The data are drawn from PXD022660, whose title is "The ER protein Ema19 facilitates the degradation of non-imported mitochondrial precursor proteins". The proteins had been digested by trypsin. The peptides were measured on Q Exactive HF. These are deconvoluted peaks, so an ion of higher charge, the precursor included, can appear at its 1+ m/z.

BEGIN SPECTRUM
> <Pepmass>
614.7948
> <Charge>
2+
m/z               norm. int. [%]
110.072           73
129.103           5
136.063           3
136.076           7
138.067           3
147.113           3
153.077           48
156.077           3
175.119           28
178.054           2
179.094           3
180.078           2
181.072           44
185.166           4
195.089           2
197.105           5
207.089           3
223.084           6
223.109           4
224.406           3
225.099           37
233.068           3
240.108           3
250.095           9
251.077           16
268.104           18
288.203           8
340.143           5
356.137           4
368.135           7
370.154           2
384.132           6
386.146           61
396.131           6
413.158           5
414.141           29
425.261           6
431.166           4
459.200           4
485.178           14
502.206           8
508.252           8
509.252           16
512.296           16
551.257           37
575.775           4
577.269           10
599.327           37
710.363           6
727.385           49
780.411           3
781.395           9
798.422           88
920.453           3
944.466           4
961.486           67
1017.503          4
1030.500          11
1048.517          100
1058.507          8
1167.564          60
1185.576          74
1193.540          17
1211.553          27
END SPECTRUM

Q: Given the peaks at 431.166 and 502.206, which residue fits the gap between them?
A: The distance between the peaks is 71.040, which fits the residue mass of alanine (A), 71.037.

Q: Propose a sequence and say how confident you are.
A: (carb)-HSYAQSSHIR - probable

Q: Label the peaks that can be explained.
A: 175.119 -> y1+; 288.203 -> y2+; 425.261 -> y3+; 512.296 -> y4+; 599.327 -> y5+; 727.385 -> y6+; 798.422 -> y7+; 961.486 -> y8+; 1048.517 -> y9+; 181.072 -> b1+; 268.104 -> b2+; 431.166 -> b3+; 502.206 -> b4+; 710.363 -> y6-NH3+; 780.411 -> y7-H2O+; 781.395 -> y7-NH3+; 944.466 -> y8-NH3+; 1030.500 -> y9-H2O+; 250.095 -> b2-H2O+; 413.158 -> b3-H2O+; 153.077 -> a1+; 240.108 -> a2+; 197.105 -> internal SH-CO; 207.089 -> internal SH-H2O; 225.099 -> internal SH; 110.072 -> imm. H; 136.076 -> imm. Y

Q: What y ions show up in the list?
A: y1, y2, y3, y4, y5, y6, y7, y8 and y9.

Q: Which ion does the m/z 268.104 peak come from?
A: m/z 268.104: b2+, the first 2 residues (HS), charge 1+.

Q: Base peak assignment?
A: m/z 1048.517, ion y9+, the last 9 residues (SYAQSSHIR), charge 1+.